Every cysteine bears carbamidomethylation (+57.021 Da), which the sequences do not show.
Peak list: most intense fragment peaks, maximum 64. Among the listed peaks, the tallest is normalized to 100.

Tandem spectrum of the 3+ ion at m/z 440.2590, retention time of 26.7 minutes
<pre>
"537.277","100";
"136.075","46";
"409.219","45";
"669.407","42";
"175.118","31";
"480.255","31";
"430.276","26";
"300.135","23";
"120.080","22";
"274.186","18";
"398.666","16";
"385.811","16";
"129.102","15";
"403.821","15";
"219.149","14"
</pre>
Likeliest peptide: KIWLAGIGAYAR (likely, 75%); else KIWLAGLGAYAR (long shot, 15%)
Mass alone cannot separate the I and L versions.
Marked peaks (top candidate): 537.277 y5 | 136.075 imm Y | 409.219 y3 | 669.407 b6 | 175.118 y1 | 480.255 y4

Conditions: Metaproteomic analysis of biological traces recovered from historical garments to identify proteins from humans, microbes and other organisms. Thirteen textile samples were analysed. Experimental condition: material: biological traces on historical clothing; extract: SDS-PAGE single band, trypsin digest. The enzyme used for digestion was trypsin. Instrument used: Orbitrap Astral.